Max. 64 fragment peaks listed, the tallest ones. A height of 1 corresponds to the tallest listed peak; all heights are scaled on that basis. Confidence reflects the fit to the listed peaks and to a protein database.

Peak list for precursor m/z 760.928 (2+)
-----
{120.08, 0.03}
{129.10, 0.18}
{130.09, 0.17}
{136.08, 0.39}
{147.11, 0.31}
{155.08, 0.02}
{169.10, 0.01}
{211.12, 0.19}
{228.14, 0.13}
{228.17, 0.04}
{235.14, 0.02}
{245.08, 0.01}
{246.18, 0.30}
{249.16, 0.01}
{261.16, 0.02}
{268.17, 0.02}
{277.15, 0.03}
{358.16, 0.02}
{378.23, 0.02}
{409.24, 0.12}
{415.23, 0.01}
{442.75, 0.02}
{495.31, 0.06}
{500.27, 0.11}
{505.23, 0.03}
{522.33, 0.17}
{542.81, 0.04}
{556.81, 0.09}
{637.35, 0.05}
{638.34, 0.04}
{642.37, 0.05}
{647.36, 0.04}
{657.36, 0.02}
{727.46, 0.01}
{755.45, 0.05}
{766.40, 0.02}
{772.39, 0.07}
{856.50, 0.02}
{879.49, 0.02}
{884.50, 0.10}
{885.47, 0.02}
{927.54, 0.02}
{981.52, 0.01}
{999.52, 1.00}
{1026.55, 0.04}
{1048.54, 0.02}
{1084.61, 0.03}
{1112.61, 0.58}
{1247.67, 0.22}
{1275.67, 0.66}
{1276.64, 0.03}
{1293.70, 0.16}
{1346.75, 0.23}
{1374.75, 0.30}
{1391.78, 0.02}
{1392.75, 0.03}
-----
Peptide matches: {"ARPGIFLEDLYVK": "very high"}
Elemental formula: C72H113N17O19; Monoisotopic mass: 1519.8399 Da; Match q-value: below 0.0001; Source protein: N-acetyltransferase domain-containing protein (SMACR_07295, A0A8S8ZPX4); Location: 104-116; Taxon: Sordaria macrospora; Precursor neutral mass: 1519.841 Da; Order not fixed by the main ion series: A1-R2, P3-I5
Labelled peaks:
imm(F): 120.08
y1-18: 129.10
y1-17: 130.09
imm(Y): 136.08
y1: 147.11
internal-PG: 155.08
b2-17: 211.12
b2: 228.14
y2-18: 228.17
internal-ED: 245.08
y2: 246.18
internal-LY-28: 249.16
internal-IF: 261.16
internal-PGI: 268.17
internal-LY: 277.15
internal-LED: 358.16
b7^2+: 378.23
y3: 409.24
internal-PGIF: 415.23
b8^2+: 442.75
b5: 495.31
b9^2+: 500.27
internal-FLED: 505.23
y4: 522.33
b10^2+: 556.81
y5: 637.35
b11^2+: 638.34
b6: 642.37
y11^2+: 647.36
internal-PGIFLE: 657.36
a7: 727.46
b7: 755.45
y6: 766.40
a8: 856.50
y7: 879.49
b8: 884.50
b9-18: 981.52
b9: 999.52
y8: 1026.55
a10: 1084.61
b10: 1112.61
a11: 1247.67
b11: 1275.67
y11: 1293.70
a12: 1346.75
b12: 1374.75

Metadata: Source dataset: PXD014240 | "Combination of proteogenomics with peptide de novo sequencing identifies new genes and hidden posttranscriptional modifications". The sample was sourced from Sordaria macrospora. Conditions of this sample: strain: R19027 (wild type); genotype: wild type; genome: PRJNA391581; material: mycelium; time: 7 days; medium: BMM liquid medium; method: trypsin digestion, pH 8. Digestion of the proteins employed trypsin.